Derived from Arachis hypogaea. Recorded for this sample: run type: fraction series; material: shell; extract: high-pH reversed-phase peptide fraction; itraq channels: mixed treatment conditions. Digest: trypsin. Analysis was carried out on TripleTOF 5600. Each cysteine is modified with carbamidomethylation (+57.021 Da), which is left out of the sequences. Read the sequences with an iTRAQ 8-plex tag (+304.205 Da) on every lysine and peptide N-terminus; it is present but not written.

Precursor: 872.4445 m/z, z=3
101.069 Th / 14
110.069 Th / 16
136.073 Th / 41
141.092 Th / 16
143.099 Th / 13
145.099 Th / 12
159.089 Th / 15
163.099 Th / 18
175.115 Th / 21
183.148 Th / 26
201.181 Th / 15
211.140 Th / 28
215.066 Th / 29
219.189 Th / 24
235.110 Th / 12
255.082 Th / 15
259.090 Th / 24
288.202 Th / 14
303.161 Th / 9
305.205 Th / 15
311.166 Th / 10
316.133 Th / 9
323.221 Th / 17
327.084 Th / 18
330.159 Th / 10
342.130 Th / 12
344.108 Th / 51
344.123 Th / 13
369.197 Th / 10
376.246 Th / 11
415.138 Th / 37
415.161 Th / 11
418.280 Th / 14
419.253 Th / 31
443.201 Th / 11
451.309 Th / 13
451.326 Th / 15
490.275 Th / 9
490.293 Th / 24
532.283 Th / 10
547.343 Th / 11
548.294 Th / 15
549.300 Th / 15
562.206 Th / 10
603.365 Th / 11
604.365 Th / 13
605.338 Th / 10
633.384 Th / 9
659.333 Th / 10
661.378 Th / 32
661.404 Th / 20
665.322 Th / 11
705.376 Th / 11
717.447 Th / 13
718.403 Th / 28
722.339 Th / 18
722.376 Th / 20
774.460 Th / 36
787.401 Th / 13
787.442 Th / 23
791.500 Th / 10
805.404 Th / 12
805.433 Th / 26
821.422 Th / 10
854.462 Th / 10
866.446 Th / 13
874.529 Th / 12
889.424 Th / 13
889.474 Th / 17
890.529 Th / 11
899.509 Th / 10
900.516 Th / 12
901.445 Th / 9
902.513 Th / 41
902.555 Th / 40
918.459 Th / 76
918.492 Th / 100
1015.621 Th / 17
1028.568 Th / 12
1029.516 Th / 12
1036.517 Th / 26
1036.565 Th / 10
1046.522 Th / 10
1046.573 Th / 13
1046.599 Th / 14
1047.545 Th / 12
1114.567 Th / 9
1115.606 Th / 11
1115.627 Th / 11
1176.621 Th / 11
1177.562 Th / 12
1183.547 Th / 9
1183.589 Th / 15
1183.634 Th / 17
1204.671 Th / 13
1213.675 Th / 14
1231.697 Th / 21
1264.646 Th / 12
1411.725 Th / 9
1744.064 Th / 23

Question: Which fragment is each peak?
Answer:
175.115,y1
665.322,y5
821.422,y7
918.492,y8
1046.522,y9
1177.562,y10
419.253,b1
490.293,b2
603.365,b3
718.403,b4
805.433,b5
1046.573,b7
1204.671,b9
901.445,y8-NH3
1029.516,y9-NH3
900.516,b6-H2O
1028.568,b7-H2O
1115.606,b8-H2O
866.446,precursor-H2O^3

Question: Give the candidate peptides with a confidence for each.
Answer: NALDSLQSAFSMQPVGSQFQR (high, 99%)

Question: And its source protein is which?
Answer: Uncharacterized protein (Ahy_A08g037763, A0A445BRQ3), residues 363 to 383; it is shared, with other genes numbering 1.